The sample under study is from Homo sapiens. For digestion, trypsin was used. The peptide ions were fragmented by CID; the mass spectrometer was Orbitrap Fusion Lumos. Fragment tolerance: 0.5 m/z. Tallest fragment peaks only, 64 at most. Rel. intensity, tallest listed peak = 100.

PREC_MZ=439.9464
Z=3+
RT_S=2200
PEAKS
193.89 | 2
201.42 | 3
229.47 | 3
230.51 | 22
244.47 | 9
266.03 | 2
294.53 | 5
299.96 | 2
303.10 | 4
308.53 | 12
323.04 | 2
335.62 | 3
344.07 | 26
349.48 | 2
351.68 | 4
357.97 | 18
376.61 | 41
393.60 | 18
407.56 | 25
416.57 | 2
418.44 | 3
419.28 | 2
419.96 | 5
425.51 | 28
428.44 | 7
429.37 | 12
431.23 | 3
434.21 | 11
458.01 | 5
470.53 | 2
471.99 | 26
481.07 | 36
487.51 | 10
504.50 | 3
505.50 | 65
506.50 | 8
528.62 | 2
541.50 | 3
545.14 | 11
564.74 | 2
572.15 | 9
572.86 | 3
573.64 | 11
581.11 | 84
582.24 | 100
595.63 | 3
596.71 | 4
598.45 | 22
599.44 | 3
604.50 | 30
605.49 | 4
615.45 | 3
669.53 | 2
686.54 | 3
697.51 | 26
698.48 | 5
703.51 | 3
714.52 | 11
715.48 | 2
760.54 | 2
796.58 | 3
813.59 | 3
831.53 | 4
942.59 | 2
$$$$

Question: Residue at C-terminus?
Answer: Lysine, written K.

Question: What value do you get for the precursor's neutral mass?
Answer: (m/z − 1.00728) × 3 = 1316.817 Da.

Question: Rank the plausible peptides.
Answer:
#1 (tmt)-RTAGVVEK(tmt) (99%)

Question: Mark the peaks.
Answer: 505.50 = y2+ | 376.61 = y1+ | 604.50 = y3+ | 471.99 = b7++ | 407.56 = b6++ or y6-H2O++ | 357.97 = b5++ | 308.53 = b4++ | 714.52 = b5+ | 434.21 = precursor-H2O+++ | 487.51 = b2+ | 244.47 = b2++ | 506.50 = y2+ 13C | 605.49 = y3+ 13C | 615.45 = b4+ | 703.51 = y4+ | 541.50 = b3-NH3+ | 715.48 = b5+ 13C | 760.54 = y5+ | 416.57 = y6++

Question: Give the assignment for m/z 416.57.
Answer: The peak at m/z 416.57 belongs to y6++, i.e. the last 6 residues (AGVVEK), charge 2+.

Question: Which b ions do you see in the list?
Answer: b2, b4, b5 and b7.

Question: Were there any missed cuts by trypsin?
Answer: Yes; the enzyme missed 1, after R1.